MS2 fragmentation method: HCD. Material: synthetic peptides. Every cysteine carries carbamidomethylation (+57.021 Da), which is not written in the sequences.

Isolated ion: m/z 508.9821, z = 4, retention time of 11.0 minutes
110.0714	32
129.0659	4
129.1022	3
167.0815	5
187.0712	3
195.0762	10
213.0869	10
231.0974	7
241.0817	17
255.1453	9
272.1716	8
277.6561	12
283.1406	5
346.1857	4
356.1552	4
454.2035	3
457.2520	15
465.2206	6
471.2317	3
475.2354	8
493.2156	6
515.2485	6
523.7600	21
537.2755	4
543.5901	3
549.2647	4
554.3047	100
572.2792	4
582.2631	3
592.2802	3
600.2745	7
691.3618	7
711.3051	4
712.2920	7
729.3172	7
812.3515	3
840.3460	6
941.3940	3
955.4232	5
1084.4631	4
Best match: EEEGERQEPGSNHPGQPR
Confidence: high
Molecular formula: C81H125N29O33; Share of listed intensity explained: 79%; Observed mass: 2031.899 Da
Peak labels:
y2 +PR: 272.1716
y4 +GQ: 457.2520
y5 +P: 554.3047
y5++: 277.6561
y6 +H: 691.3618
y6++: 346.1857
y9++ +GSN: 475.2354
y10++ +P: 523.7600
y15+++: 549.2647
y16+++ +E: 592.2802
b9: 1084.4631
y2-NH3: 255.1453
y5-NH3: 537.2755
y10-NH3++: 515.2485
b2-H2O: 241.0817
b6-H2O: 712.2920
b7-H2O: 840.3460
a2: 231.0974
int(EG): 187.0712
int(PGQ): 283.1406
int(PGSN): 356.1552
int(GERQ): 471.2317
int(PGSNH): 493.2156
imm(H): 110.0714